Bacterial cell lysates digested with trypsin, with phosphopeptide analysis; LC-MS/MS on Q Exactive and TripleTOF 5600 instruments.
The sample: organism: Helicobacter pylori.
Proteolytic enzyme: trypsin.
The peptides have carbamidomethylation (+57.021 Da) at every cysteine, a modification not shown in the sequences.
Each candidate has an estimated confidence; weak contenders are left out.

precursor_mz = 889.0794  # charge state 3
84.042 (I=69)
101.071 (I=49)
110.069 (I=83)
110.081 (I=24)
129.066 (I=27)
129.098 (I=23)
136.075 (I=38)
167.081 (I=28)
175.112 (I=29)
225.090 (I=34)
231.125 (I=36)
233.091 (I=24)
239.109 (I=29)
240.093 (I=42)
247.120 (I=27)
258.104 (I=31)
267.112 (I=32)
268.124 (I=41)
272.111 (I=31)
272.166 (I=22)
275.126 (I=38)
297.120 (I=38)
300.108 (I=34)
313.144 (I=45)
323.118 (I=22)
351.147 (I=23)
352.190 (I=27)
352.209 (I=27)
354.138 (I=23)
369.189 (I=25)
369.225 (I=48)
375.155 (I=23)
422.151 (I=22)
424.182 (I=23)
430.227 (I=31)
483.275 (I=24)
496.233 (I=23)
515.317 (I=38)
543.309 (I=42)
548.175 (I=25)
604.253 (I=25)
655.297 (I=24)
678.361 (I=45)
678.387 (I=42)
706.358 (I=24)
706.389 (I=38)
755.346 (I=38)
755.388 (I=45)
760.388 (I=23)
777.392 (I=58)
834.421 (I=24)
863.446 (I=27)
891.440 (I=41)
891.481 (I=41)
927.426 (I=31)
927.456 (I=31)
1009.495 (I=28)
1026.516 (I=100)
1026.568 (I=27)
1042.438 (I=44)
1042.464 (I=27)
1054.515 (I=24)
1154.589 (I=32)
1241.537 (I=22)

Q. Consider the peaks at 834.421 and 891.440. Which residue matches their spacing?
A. The residue matching the gap of 57.019 is glycine (G), residue mass 57.021.

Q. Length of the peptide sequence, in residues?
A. 24 amino acid residues.

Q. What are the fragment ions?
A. 175.112 [y1] | 272.166 [y2] | 369.225 [y3] | 483.275 [y4] | 755.388 [y7] | 927.426 [y9] | 1042.464 [y10] | 1241.537 [y12] | 430.227 [b3] | 543.309 [b4] | 706.358 [b5] | 777.392 [b6] | 834.421 [b7] | 891.440 [b8] | 1054.515 [b9] | 352.190 [y3-NH3] | 369.189 [y7-H2O 2+] | 300.108 [b2-NH3] | 760.388 [b6-NH3] | 515.317 [a4] | 863.446 [a8] | 1026.516 [a9] | 84.042 [Q-NH3 immonium] | 101.071 [Q immonium] | 136.075 [Y immonium]

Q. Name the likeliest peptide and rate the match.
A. RCLLYAGGYQQNAQN(deam)GDTGNNPPR
Estimated probability: 95%

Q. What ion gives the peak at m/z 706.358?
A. Identity of m/z 706.358: b5 - the first 5 residues (RCLLY), charge 1+.